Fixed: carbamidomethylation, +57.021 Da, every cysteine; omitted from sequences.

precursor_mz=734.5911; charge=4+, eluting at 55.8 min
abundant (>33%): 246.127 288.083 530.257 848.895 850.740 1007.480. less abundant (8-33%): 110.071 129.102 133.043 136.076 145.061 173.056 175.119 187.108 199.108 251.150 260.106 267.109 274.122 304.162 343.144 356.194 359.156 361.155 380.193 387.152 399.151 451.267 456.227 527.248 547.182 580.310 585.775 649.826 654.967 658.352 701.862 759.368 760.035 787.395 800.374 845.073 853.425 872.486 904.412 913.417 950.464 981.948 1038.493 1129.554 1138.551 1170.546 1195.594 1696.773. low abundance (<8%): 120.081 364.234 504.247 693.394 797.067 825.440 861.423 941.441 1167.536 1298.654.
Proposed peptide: N(deam)GDVCISILHEPGEDKYGYEKPEER
How sure: 0.99
Runners-up: none
Modifications: deamidation on N1 | Formula: C126H191N33O46S | Intensity explained: 78% | From protein: Ubiquitin-conjugating enzyme E2 G1 (UBE2G1, P62253)
Peak assignments:
* 288.083 = b_3
* 848.895 = y_14^2+
* 1007.480 = y_8
* 530.257 = y_4
* 246.127 = CI-CO internal
* 359.156 = a_4
* 981.948 = y_16^2+
* 173.056 = b_2
* 1170.546 = y_9
* 175.119 = y_1
* 1138.551 = y_19^2+
* 304.162 = y_2
* 267.109 = HE internal
* 658.352 = y_5
* 1038.493 = y_17^2+
* 274.122 = CI internal
* 1696.773 = y_14
* 380.193 = LHE internal
* 904.412 = y_15-H2O^2+
* 787.395 = y_6
* 649.826 = y_10^2+
* 110.071 = imm H
* 759.368 = y_19^3+
* 950.464 = y_7
* 913.417 = y_15^2+
* 361.155 = CIS internal
* 343.144 = CIS-H2O internal
* 133.043 = imm C(cam)
* 145.061 = a_2
* 387.152 = b_4
* 136.076 = imm Y
* 585.775 = y_9^2+
* 451.267 = SILH internal
* 654.967 = y_16^3+
* 547.182 = b_5
* 527.248 = PGEDK internal
* 251.150 = LH internal
* 399.151 = PGED internal
* 260.106 = VC internal
* 1129.554 = y_19-H2O^2+
* 800.374 = y_13^2+
* 797.067 = y_20^3+
* 504.247 = y_8^2+
* 364.234 = ILH internal
* 1298.654 = y_10

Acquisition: The sample was taken from Homo sapiens. Sample details: clinical group: histologically normal; time: adult; material: natural killer cells; extract: SDS-PAGE gel protein fractionation; method: gel fractionation, LTQ Orbitrap Elite; fraction: 21. The peptides come from proteins digested with trypsin. Method used for fragmentation: HCD.